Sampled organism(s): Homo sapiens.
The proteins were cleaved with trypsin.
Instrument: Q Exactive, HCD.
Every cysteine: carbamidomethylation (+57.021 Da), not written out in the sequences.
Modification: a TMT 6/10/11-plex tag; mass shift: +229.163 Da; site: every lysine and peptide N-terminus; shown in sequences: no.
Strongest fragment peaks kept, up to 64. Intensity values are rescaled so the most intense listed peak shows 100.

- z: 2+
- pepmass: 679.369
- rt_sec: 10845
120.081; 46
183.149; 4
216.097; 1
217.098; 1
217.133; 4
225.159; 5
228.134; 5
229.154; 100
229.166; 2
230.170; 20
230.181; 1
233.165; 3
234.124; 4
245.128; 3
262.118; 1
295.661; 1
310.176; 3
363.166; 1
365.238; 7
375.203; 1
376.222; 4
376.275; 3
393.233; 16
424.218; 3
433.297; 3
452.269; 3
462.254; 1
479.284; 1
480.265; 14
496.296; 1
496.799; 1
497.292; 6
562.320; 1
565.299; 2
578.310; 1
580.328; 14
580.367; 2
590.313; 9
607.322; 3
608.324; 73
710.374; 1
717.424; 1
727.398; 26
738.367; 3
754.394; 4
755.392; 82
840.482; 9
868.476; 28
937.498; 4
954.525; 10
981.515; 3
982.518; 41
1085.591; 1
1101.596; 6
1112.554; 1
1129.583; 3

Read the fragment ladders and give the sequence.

Precursor record: m/z 679.369 | charge 2+ | neutral mass 1356.723 Da.

b-ion ladder, read starting at the N-terminus, from a single proton (1.007):
b1 393.233: +392.226 = Y with the terminal +229.16
b2 480.265: +87.032 = S
b3 608.324: +128.059 = Q
b4 755.392: +147.068 = F
b5 868.476: +113.084 = L/I
b6 982.518: +114.042 = N
b7 1129.583: +147.065 = F
Whole peptide (MH+, less water) minus the last b ion: 210.14 = a gap, perhaps L/I + P

These steps get as far as YSQFLNF(210.14 Da), leaving the gaps open. L stands for leucine or isoleucine, which have the same mass.

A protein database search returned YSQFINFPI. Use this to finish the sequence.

210.14 Da is PI, whose residues add up to 210.137.
Calculated mass 1356.728 Da; observed 1356.723 Da.

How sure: secure, 99%
Peak assignments:
y2: 229.15
b4: 755.39
b3: 608.32
F immonium: 120.08
b6: 982.52
b5: 868.48
a4: 727.40
intact tag: 230.17
b1: 393.23
a3: 580.33
b2: 480.27
a6: 954.53
b3-H2O: 590.31
a5: 840.48
a1: 365.24
a7: 1101.60
internal IN: 228.13
internal FP-CO: 217.13
internal NF-CO: 234.12
y3: 376.22
b4-NH3: 738.37
b7: 1129.58
internal FP: 245.13
a2: 452.27
b2-H2O: 462.25
internal SQF: 363.17
internal NF: 262.12
internal FIN: 375.20
internal SQ: 216.10
b7-NH3: 1112.55